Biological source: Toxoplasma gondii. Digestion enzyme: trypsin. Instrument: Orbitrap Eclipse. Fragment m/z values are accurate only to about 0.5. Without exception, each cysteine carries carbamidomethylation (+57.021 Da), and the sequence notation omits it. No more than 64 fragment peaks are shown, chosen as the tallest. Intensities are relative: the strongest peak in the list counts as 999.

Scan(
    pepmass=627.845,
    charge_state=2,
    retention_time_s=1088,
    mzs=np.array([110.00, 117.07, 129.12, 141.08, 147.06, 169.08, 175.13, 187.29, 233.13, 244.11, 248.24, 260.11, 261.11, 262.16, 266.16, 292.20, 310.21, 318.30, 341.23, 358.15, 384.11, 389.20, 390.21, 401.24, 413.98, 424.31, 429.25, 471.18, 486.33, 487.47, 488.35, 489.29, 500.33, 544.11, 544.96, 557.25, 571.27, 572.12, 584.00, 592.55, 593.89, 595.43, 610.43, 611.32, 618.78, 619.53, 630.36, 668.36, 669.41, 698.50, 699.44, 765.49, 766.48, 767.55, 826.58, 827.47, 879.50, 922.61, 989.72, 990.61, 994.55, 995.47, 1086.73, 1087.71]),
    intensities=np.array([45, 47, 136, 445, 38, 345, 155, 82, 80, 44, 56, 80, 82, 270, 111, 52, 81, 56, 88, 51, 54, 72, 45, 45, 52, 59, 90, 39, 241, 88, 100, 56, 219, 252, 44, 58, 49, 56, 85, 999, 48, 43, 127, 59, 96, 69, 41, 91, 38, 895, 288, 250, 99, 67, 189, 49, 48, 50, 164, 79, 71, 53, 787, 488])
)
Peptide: APPYKPIPESR, probability 99%
Elemental formula: C58H91N15O16
Calculated mass: 1253.6768 Da
Explained intensity: 68%
Bond coverage: 8 of 10
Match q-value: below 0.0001
Taxon: Toxoplasma gondii
Precursor neutral mass: 1253.675 Da
Residues whose order the peaks leave open: P6-I7, P8-E9
Interpreted peaks: 141.08 [a2], 169.08 [b2], 175.13 [y1], 244.11 [y2-H2O], 248.24 [b3-H2O], 262.16 [y2], 266.16 [b3], 401.24 [a4], 413.98 [y7++], 429.25 [b4], 486.33 [y8-H2O++], 488.35 [y4], 544.11 [y9++], 557.25 [b5], 592.55 [y10++], 618.78 [precursor-H2O++], 698.50 [y6], 699.44 [y6 13C], 826.58 [y7], 827.47 [y7 13C], 989.72 [y8], 990.61 [y8 13C], 1086.73 [y9], 1087.71 [y9 13C]